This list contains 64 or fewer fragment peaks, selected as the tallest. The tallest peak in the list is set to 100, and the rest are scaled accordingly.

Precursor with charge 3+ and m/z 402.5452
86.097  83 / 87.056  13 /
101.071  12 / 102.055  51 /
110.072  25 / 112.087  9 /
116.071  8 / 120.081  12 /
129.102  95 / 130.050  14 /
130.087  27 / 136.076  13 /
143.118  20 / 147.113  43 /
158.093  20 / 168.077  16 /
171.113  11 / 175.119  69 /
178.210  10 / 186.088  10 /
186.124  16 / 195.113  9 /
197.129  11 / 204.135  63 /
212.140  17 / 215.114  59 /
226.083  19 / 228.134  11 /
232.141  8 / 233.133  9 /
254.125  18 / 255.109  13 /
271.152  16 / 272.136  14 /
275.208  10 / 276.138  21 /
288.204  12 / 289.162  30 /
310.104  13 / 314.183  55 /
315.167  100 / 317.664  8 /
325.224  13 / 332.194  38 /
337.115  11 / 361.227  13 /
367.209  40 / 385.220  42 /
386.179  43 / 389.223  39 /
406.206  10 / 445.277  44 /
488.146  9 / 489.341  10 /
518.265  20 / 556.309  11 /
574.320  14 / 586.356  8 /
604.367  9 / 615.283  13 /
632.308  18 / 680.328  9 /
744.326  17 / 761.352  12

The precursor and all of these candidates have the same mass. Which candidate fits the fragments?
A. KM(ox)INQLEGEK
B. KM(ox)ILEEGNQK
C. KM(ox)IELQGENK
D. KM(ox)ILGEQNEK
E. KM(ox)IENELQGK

Candidate E.

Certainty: near certain, 99%
Fragment matches: 147.11 -> y1, 204.14 -> y2, 332.19 -> y3, 445.28 -> y4, 574.32 -> y5, 276.14 -> b2, 389.22 -> b3, 195.11 -> b3²⁺, 518.27 -> b4, 632.31 -> b5, 761.35 -> b6, 129.10 -> y1-H2O, 130.09 -> y1-NH3, 186.12 -> y2-H2O, 314.18 -> y3-H2O, 315.17 -> y3-NH3, 556.31 -> y5-H2O, 212.14 -> b2-CH4SO, 325.22 -> b3-CH4SO, 615.28 -> b5-NH3, 744.33 -> b6-NH3, 361.23 -> a3, 86.10 -> immonium L/I, 87.06 -> immonium N, 101.07 -> immonium Q, 102.06 -> immonium E